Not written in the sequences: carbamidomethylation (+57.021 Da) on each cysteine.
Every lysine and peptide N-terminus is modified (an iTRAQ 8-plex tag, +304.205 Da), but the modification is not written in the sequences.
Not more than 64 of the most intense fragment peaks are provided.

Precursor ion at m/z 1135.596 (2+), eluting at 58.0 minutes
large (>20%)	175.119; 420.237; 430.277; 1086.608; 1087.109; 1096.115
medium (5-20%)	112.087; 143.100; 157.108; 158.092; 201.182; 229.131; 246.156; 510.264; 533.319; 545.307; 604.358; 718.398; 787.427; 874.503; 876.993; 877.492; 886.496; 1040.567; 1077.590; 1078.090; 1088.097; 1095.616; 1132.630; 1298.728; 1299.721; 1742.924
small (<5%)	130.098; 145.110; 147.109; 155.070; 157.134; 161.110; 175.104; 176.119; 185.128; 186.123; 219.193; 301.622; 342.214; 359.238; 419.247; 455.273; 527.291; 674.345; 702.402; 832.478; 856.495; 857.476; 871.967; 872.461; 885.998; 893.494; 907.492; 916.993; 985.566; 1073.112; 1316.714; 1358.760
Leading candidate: DLANRPS[Phospho]FVVLEDALAR
Confidence in the match: near certain, 99%
Modifications: phosphorylation on S7
Formula: C90[13C]7H161N27[15N]O32P
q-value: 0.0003
Neutral mass: 2269.177 Da
Order taken from the database: P6-S7
Peak labels: 175.12 y1 | 246.16 y2 | 359.24 y3 | 430.28 y4 | 545.31 y5 | 674.35 y6 | 787.43 y7 | 886.50 y8 | 985.57 y9 | 1132.63 y10 | 420.24 b1 | 533.32 b2 | 604.36 b3 | 718.40 b4 | 874.50 b5 | 157.11 y1-H2O | 158.09 y1-NH3 | 229.13 y2-NH3 | 342.21 y3-NH3 | 527.29 y5-H2O | 876.99 y16-H3PO4 2+ | 856.50 b5-H2O | 857.48 b5-NH3 | 1040.57 b7-H3PO4 | 1742.92 b13-H3PO4 | 871.97 b13-H3PO4 2+ | 907.49 b14-H3PO4 2+ | 1086.61 p-H3PO4 2+ | 157.13 int(LA-CO) | 185.13 int(LA) | 455.27 int(LANR) | 112.09 immonium R-NH3 | 872.46 b13-H3PO4 2+ isotope | 877.49 y16-H3PO4 2+ isotope | 1087.11 p-H3PO4 2+ isotope

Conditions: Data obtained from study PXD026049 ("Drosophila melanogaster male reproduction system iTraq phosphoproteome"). The biological material was derived from Drosophila melanogaster. The sample: material: male reproductive system (testis, accessory gland, ejaculatory duct, ejaculatory bulb); extract: TiO2 phosphopeptide enrichment; mixed conditions: Wolbachia wMel-infected and uninfected males, 3 replicates each. The digestion used trypsin. For these measurements the instrument was Q Exactive HF and fragmentation was done by HCD.